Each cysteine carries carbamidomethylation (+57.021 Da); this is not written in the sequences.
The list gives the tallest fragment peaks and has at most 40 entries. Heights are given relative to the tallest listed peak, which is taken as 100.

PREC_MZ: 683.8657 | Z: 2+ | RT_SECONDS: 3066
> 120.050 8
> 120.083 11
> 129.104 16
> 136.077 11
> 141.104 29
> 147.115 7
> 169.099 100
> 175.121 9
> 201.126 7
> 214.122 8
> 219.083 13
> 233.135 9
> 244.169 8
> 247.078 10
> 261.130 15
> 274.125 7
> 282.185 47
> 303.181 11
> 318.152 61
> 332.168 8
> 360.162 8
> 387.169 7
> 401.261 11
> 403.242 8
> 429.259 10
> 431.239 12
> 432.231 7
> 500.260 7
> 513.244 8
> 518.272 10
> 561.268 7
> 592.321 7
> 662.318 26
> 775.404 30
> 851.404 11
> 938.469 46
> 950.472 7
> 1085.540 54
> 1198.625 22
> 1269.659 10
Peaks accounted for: 175.121 [y1 +R] | 303.181 [y2 +Q] | 561.268 [y4 +EE] | 662.318 [y5 +T] | 775.404 [y6 +L] | 938.469 [y7 +Y] | 1085.540 [y8 +F] | 1198.625 [y9 +I] | 1269.659 [y10 +A] | 169.099 [b2 +PA] | 282.185 [b3 +I] | 429.259 [b4 +F] | 592.321 [b5 +Y] | 141.104 [a2] | 401.261 [a4] | 120.083 [immonium F] | 136.077 [immonium Y]
Likeliest peptide: PAIFYLTEEQR (confidence 99%)
Explained intensity: 63%
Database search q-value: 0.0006
Source protein: Peptide methionine sulfoxide reductase MsrA (msrA, A0AAW9KD16)
Species: Carnobacterium maltaromaticum
Order not shown by the fragments: none

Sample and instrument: Enzyme: trypsin. Measured on Q Exactive HF-X (HCD).